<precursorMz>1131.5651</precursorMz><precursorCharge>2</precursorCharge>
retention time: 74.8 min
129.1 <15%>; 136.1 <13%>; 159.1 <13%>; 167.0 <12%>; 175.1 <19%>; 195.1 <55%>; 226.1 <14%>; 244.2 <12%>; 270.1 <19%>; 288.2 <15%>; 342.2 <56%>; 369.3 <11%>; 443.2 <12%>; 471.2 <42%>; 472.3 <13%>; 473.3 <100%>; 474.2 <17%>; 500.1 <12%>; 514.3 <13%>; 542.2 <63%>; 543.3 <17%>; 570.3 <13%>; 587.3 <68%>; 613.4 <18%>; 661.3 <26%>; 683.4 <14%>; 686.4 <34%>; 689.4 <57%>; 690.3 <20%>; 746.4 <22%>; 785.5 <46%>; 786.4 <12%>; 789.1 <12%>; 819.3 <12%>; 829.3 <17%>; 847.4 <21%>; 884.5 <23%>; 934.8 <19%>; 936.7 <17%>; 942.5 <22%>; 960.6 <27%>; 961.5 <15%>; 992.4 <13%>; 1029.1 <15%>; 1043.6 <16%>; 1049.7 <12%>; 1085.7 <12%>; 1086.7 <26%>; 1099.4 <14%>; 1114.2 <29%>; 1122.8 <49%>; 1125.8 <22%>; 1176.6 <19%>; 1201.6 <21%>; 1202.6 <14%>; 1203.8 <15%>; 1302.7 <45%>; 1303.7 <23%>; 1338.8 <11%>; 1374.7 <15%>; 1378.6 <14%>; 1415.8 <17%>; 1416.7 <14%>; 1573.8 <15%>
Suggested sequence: GHFEAFGTLTDCVVVVNPQTK [99%]
Calculated monoisotopic mass: 2261.1151 Da
Error: +0.3 ppm
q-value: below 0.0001
Order taken from the database: G1-H2, C12-V13, P18-K21
Marked peaks:
- y1-H2O, 129.1
- a2, 167.0
- b2, 195.1
- b3, 342.2
- a4, 443.2
- b4, 471.2
- b4+i, 472.3
- y4, 473.3
- y4+i, 474.2
- a5, 514.3
- b5, 542.2
- b5+i, 543.3
- y5-NH3, 570.3
- y5, 587.3
- a6, 661.3
- y6, 686.4
- b6, 689.4
- b6+i, 690.3
- b7, 746.4
- y7, 785.5
- y7+i, 786.4
- b15^2, 789.1
- a8, 819.3
- b8-H2O, 829.3
- b8, 847.4
- y8, 884.5
- b9-H2O, 942.5
- b9, 960.6
- b9+i, 961.5
- b10-H2O, 1043.6
- y10, 1086.7
- precursor-H2O^2, 1122.8
- b11, 1176.6
- y11, 1201.6
- y11+i, 1202.6
- y12, 1302.7
- y12+i, 1303.7
- b13, 1378.6
- y13, 1415.8
- y13+i, 1416.7
- y15, 1573.8

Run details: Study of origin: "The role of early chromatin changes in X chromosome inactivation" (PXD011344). Organism(s): Mus musculus. Recorded for this sample: strain: TX1072 female embryonic stem cell line or derived clone; material: embryonic stem cell nuclear extract; extract: anti-FLAG immunoprecipitation, on-bead digest. Digestion of the proteins employed trypsin. Fragmentation was carried out by HCD, with Orbitrap Fusion as the instrument. The fragment scans are low resolution (about ±0.5 m/z).